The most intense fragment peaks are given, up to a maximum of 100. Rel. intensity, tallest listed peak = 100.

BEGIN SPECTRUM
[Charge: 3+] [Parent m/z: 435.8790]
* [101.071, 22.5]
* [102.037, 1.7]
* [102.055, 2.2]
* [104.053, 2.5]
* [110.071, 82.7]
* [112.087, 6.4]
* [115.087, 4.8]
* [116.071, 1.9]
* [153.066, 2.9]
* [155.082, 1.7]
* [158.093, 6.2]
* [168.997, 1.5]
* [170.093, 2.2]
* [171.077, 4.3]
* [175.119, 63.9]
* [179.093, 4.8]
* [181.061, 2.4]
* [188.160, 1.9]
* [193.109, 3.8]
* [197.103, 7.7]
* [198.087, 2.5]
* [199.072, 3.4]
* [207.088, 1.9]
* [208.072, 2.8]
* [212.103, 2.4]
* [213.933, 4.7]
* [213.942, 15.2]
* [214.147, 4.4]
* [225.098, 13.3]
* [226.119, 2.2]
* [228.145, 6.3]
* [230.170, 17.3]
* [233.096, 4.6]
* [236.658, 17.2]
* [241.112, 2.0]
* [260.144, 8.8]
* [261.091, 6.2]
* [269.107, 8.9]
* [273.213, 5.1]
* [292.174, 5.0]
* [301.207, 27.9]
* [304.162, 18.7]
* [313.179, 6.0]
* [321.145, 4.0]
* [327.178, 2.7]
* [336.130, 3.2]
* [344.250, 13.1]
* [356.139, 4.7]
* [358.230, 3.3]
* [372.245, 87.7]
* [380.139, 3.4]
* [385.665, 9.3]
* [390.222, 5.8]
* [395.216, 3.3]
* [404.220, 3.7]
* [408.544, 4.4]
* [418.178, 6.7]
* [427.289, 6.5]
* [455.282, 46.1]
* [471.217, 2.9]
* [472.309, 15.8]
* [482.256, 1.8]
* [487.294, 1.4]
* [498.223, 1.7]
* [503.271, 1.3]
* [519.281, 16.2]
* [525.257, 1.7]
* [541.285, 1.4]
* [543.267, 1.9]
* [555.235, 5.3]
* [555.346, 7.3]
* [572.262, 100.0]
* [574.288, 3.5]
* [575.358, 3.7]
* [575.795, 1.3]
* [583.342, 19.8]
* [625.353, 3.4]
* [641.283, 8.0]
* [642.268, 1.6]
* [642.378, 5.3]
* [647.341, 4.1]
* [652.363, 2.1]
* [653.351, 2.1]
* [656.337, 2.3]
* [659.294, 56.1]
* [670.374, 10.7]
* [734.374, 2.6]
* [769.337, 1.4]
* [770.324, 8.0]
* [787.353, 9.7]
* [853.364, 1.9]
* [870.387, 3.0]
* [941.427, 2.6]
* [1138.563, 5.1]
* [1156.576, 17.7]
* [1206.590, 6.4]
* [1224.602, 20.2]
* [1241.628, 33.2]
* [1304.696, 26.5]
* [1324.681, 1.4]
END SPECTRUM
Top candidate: (tmt)-AAM(ox)QSHMER
Probability: 0.99
Other possibilities: n/a
PTMs: a TMT 6/10/11-plex tag on the N-terminus and oxidation on M3
Molecular formula: C49[13C]4H89N16[15N]O17S2
Theoretical neutral mass: 1304.6168 Da
Share of listed intensity explained: 69%
Bond coverage: 7 of 8
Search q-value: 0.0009
Observed mass: 1304.615 Da
Stretches of unproven order: H6-M7
Annotated peaks: {"572.26": "y4", "372.25": "b2", "110.07": "imm H", "175.12": "y1", "659.29": "y5", "455.28": "b3-CH4SO", "301.21": "b1", "101.07": "imm Q", "583.34": "b4-CH4SO", "304.16": "y2", "230.17": "cleaved tag", "519.28": "b3", "225.10": "int(SH)", "344.25": "a2", "670.37": "b5-CH4SO", "787.35": "y6", "385.67": "y6-NH3++", "269.11": "int(HM)", "770.32": "y6-NH3", "641.28": "y5-H2O", "197.10": "int(SH-CO)", "418.18": "y3-NH3", "112.09": "imm R-NH3", "158.09": "y1-NH3", "261.09": "int(ME)", "555.24": "y4-NH3", "273.21": "a1", "356.14": "int(SHM)", "233.10": "int(ME-CO)", "647.34": "b4", "321.15": "y5-H2O++", "870.39": "y7-CH4SO", "734.37": "b5", "941.43": "y8-CH4SO", "104.05": "imm M", "102.06": "imm E", "241.11": "int(HM-CO)", "207.09": "int(SH-H2O)", "642.27": "y5-NH3", "769.34": "y6-H2O"}

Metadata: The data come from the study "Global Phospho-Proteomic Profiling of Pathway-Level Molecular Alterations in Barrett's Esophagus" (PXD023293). Sample from Homo sapiens. Conditions of this sample: material: esophageal biopsy; multiplexed: Barrett's esophagus, paired adjacent normal and non-Barrett's control biopsies. The proteins had been digested by trypsin. Measurements were performed with Q Exactive HF-X as the instrument. Peaks come from MaxQuant's processed lists, in which most multiply charged fragments are given as 1+.